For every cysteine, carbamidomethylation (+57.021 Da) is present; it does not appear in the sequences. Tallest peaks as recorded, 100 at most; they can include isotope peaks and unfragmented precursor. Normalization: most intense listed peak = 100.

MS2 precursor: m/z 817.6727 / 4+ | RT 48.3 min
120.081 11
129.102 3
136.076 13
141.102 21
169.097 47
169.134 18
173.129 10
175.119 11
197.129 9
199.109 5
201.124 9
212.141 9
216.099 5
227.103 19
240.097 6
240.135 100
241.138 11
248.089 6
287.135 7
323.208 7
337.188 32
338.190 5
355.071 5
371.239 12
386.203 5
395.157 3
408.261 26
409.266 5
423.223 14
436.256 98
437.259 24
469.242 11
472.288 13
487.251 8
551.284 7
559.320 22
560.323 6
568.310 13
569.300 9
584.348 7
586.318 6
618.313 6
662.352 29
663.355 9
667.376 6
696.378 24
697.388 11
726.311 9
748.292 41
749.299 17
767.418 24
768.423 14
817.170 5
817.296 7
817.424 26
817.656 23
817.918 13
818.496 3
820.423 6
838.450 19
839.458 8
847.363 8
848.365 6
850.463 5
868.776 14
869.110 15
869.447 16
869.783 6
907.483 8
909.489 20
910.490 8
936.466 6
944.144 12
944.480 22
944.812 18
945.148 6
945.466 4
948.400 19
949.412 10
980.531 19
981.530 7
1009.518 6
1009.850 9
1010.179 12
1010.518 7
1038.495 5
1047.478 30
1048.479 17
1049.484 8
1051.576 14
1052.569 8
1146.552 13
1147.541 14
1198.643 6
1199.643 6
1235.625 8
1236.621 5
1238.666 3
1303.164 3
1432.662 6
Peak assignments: imm(F) = 120.081; y1 = 175.119; PPK internal = 323.208; y3 = 371.239; PVPE internal = 423.223; y4 = 472.288; y5 = 559.320; y5 isotope = 560.323; y6 = 696.378; y6 isotope = 697.388; y7 = 767.418; y7 isotope = 768.423; y16²⁺ = 820.423; y8 = 838.450; y8 isotope = 839.458; y24³⁺ = 868.776; y24³⁺ isotope = 869.110; y24³⁺ 2nd isotope = 869.447; y24³⁺ 3rd isotope = 869.783; y9 = 909.489; y9 isotope = 910.490; y26³⁺ = 944.144; y26³⁺ isotope = 944.480; y26³⁺ 2nd isotope = 944.812; y26³⁺ 3rd isotope = 945.148; y10 = 980.531; y10 isotope = 981.530; y28³⁺ = 1009.518; y28³⁺ isotope = 1009.850; y28³⁺ 2nd isotope = 1010.179; y28³⁺ 3rd isotope = 1010.518; y11 = 1051.576; y12 = 1198.643; y12 isotope = 1199.643
Peptide call: (ac)-AGAPVPEPPKEEQQQALEQFAAAAAHSTPVR (high, 90%)
PTMs: acetylation on the N-terminus
Chemical formula: C143H223N41O47
Error: +9.1 ppm
Backbone bonds with an ion: 15 of 30

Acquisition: Taxonomy: Homo sapiens. The enzyme used for digestion was trypsin. Method used for fragmentation: HCD.